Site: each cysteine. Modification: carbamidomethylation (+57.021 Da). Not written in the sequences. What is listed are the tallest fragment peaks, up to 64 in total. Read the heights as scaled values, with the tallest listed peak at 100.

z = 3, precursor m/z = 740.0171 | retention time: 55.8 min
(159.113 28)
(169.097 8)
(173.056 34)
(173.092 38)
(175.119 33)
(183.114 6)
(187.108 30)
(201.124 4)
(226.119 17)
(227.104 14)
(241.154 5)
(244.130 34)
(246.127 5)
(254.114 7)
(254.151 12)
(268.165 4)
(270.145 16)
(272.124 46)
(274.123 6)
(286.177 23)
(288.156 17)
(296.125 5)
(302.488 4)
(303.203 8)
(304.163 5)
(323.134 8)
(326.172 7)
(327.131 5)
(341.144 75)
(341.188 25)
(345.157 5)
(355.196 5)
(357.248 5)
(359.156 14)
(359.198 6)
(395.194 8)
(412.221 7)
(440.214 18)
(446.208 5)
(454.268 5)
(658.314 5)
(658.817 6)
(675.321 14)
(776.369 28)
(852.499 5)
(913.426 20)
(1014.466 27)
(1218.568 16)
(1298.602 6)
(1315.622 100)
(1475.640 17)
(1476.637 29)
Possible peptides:
- DGVSVTALCPGFTHTSFHER - 0.99
Formula: C96H144N28O31S | Bonds covered: 12 of 19 | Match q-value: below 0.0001 | Order not shown by the fragments: D1-G2, V5-L8, G11-F12, S16-H18
Peak identities: 159.113: internal VS-28, 169.097: internal VS-18, 173.056: b2, 173.092: internal TA, 175.119: y1, 183.114: internal VT-18, 187.108: internal VS, 201.124: internal VT, 244.130: a3, 246.127: internal LC-28, 254.114: b3-18, 268.165: internal VSV-18, 270.145: internal SVT-18, 272.124: b3, 274.123: internal LC, 286.177: internal VSV, 288.156: internal SVT, 304.163: y2, 341.144: b4-18, 345.157: internal ALC, 359.156: b4, 440.214: b5-18, 446.208: internal TALC, 658.314: y11^2, 658.817: y11^2+i, 675.321: y5, 776.369: y6, 913.426: y7, 1014.466: y8, 1218.568: y10, 1298.602: y11-17, 1315.622: y11, 1475.640: y12, 1476.637: y12+i

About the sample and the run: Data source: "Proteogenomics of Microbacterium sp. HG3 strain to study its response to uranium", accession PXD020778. The material is from Microbacterium sp. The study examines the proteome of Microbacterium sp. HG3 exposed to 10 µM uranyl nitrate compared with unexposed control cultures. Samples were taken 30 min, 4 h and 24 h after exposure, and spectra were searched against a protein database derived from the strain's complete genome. Experimental condition: strain: HG3. The proteins underwent trypsin digestion. The measurements were made on Q Exactive HF.